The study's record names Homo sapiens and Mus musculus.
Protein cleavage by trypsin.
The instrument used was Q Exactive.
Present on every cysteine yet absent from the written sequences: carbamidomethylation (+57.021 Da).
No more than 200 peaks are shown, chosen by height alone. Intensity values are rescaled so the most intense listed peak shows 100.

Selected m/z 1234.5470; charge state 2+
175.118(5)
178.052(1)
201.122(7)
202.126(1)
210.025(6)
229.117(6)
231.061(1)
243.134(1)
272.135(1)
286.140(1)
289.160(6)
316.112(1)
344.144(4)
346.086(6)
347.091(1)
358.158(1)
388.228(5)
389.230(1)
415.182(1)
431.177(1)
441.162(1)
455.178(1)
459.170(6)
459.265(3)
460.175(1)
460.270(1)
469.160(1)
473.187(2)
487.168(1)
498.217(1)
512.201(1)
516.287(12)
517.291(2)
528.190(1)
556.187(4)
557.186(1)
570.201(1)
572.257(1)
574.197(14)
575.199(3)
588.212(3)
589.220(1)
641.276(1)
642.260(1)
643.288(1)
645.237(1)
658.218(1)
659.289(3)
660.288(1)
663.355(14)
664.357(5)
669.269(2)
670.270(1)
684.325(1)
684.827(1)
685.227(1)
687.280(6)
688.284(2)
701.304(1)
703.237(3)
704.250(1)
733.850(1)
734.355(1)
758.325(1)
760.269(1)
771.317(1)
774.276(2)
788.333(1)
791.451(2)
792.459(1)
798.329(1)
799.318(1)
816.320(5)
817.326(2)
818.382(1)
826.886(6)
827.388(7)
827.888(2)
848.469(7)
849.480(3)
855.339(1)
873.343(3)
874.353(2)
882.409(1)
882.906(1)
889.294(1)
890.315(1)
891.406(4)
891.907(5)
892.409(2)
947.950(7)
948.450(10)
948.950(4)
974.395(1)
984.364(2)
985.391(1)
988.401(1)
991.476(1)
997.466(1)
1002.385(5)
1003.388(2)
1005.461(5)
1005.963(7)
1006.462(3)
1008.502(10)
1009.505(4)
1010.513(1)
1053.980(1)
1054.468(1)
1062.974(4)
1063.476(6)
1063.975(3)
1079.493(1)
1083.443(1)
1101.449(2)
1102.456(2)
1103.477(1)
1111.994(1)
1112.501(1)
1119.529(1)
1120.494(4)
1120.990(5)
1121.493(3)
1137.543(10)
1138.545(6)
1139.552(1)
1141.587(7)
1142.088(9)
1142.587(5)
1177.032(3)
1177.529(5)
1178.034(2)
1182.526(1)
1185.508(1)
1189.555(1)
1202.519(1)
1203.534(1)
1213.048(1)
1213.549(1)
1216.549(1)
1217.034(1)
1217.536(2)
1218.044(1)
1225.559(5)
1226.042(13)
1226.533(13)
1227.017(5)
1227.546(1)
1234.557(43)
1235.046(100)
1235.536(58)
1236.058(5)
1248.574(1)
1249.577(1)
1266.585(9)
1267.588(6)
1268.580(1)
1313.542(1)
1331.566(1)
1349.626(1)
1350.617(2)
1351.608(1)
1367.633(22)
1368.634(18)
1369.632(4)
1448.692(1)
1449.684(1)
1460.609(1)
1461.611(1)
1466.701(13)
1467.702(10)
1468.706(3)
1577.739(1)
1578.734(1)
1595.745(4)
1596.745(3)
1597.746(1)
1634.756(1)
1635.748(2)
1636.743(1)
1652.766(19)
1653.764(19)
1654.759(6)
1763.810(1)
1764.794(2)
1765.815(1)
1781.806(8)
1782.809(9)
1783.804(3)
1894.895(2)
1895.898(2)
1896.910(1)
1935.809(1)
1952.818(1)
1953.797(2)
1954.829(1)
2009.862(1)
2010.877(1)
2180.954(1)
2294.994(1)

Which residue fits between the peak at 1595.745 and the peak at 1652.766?
The residue matching the gap of 57.021 is glycine (G), residue mass 57.021.

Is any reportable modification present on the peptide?
None to report.

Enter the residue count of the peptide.
Length: 22 residues.

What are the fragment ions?
1367.633	y12
1653.764	y15 M+1
1652.766	y15
1368.634	y12 M+1
663.355	y6
574.197	b5
1466.701	y13
516.287	y5
1467.702	y13 M+1
948.450	y17^2 M+1
1137.543	y10
1008.502	y9
1266.585	y11
1782.809	y16 M+1
1781.806	y16
1005.963	y18^2 M+1
201.122	a2
827.388	y15^2 M+1
947.950	y17^2
848.469	y8
826.886	y15^2
1267.588	y11 M+1
289.160	y2
459.170	b4
229.117	b2
1063.476	y19^2 M+1
1138.545	y10 M+1
346.086	int. DDD
687.280	b6
1654.759	y15 M+2
175.118	y1
1002.385	b9
1005.461	y18^2
1177.529	y21^2 M+1
1120.990	y20^2 M+1
388.228	y3
816.320	b7
664.357	y6 M+1
891.907	y16^2 M+1
1369.632	y12 M+2
948.950	y17^2 M+2
1009.505	y9 M+1
1062.974	y19^2
891.406	y16^2
1120.494	y20^2
344.144	b3
1595.745	y14
556.187	b5-H2O
873.343	b8
1121.493	y20^2 M+2
1596.745	y14 M+1
575.199	b5 M+1
1783.804	y16 M+2
459.265	y4
1063.975	y19^2 M+2
1177.032	y21^2
659.289	a6
1468.706	y13 M+2
1006.462	y18^2 M+2
849.480	y8 M+1
517.291	y5 M+1
827.888	y15^2 M+2
1003.388	b9 M+1
1178.034	y21^2 M+2
791.451	y7
1635.748	y15-NH3
688.284	b6 M+1
1764.794	y16-NH3
817.326	b7 M+1
1101.449	b10
1350.617	y12-NH3
1895.898	y17 M+1
874.353	b8 M+1
473.187	int. DDLE
892.409	y16^2 M+2
669.269	b6-H2O
1102.456	b10 M+1
1894.895	y17
855.339	b8-H2O
1763.810	y16-H2O
272.135	y2-NH3
733.850	y13^2
358.158	int. DLE
1449.684	y13-NH3
1139.552	y10 M+2
1634.756	y15-H2O
734.355	y13^2 M+1
1636.743	y15-NH3 M+1
1083.443	b10-H2O
1597.746	y14 M+2
1349.626	y12-H2O
882.409	y16-H2O^2
974.395	a9
882.906	y16-H2O^2 M+1
1054.468	y19-NH3^2
389.230	y3 M+1
1578.734	y14-H2O M+1
1248.574	y11-H2O
243.134	int. LE
792.459	y7 M+1
684.325	y12^2
231.061	int. DD
1010.513	y9 M+2
1249.577	y11-H2O M+1
684.827	y12^2 M+1
460.270	y4 M+1
415.182	int. DLEG
1577.739	y14-H2O
660.288	a6 M+1
991.476	y9-NH3
441.162	b4-H2O
788.333	a7
1119.529	y10-H2O
460.175	b4 M+1
670.270	b6-H2O M+1
431.177	a4
347.091	int. DDD M+1
1448.692	y13-H2O
557.186	b5-H2O M+1
1313.542	b12-H2O
316.112	int. EGE
1896.910	y17 M+2
286.140	int. GEV
202.126	a2 M+1

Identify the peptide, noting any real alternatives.
DIDDDLEGEVTEECGKFGAVNR
P(correct): 0.99

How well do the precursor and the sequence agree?
Referenced to the computed m/z of 1234.5477, the error is -0.6 ppm.

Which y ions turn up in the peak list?
y1, y2, y3, y4, y5, y6, y7, y8, y9, y10, y11, y12, y13, y14, y15, y16, y17, y18, y19, y20 and y21.

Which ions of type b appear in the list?
b2, b3, b4, b5, b6, b7, b8, b9 and b10.